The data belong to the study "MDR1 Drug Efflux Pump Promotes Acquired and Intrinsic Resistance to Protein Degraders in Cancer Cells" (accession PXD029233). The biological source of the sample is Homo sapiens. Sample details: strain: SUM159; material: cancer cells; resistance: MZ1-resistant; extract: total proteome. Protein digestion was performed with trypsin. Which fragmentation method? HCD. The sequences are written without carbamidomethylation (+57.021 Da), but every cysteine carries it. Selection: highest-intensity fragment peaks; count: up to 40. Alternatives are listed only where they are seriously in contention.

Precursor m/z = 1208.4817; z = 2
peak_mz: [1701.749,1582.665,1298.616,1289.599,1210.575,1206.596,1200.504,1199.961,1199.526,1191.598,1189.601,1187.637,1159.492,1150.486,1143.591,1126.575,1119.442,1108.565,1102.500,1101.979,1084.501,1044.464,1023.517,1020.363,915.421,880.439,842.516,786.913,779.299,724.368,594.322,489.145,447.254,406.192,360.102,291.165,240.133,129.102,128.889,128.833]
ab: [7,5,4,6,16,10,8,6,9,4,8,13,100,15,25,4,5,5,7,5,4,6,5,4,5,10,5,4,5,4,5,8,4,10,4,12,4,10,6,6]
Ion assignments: 291.165 y3 +SGK; 406.192 y4 +D; 779.299 y7 +EED; 360.102 b3 +DDE; 489.145 b4 +E; 1084.501 b9; 1199.526 b10 +D; 1298.616 b11 +V; 129.102 y1-H2O; 1020.363 y10-H3PO4; 1119.442 y11-H3PO4; 1701.749 y16-H3PO4; 915.421 y17-H3PO4++; 1044.464 y19-H3PO4++; 1101.979 y20-H3PO4++; 1159.492 prec-H3PO4++; 1199.961 prec-NH3++
Proposed peptides:
  DDEEKPKIEDVGS[+79.9663]DEEDDSGK | probable
Elemental formula: C93H147N24O49P | Calculated monoisotopic mass: 2414.9486 Da | Precursor mass error: +0.1 ppm | Intensity explained: 53% | Bonds covered: 8 of 20 | Neutral mass: 2414.949 Da | Stretches of unproven order: D1-E3, K5-E9, G12-D14, E15-D17, S19-K21